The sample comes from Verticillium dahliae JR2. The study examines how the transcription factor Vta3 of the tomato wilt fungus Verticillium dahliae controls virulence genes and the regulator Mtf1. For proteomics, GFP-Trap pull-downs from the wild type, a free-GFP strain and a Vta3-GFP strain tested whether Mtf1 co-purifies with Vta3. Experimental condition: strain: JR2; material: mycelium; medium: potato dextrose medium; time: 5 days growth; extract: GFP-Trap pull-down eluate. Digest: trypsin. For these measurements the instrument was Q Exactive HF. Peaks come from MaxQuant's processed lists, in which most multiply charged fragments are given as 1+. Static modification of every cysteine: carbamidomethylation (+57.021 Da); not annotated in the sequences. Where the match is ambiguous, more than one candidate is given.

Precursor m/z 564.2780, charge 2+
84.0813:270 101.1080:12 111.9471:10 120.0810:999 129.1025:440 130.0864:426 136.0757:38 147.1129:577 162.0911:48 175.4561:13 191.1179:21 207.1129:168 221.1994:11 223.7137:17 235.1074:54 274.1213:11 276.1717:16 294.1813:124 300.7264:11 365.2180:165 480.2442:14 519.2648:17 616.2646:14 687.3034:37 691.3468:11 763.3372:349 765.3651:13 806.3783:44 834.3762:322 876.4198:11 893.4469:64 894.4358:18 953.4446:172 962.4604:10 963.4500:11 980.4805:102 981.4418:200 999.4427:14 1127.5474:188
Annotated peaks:
- imm. K-NH3, 84.0813
- imm. K, 101.1080
- imm. F, 120.0810
- y1-H2O, 129.1025
- y1-NH3, 130.0864
- y1, 147.1129
- a2, 207.1129
- b2, 235.1074
- b3-H2O, 274.1213
- y2-H2O, 276.1717
- y2, 294.1813
- y3, 365.2180
- y4, 480.2442
- b5, 519.2648
- b7, 763.3372
- a8, 806.3783
- b8, 834.3762
- y8-NH3, 876.4198
- y8, 893.4469
- a9, 953.4446
- y9-H2O, 962.4604
- y9, 980.4805
- b9, 981.4418
- parent, 1127.5474
Candidates:
  FSGAREDAFK | very high
Mods: none
Chemical formula: C50H74N14O16
Precursor mass error: +0.6 ppm
Explained intensity: 94%
Bonds covered: 7 of 9
Protein: Superoxide dismutase (BJF96_g6510, A0A2J8FSM9)
Order taken from the database: G3-R5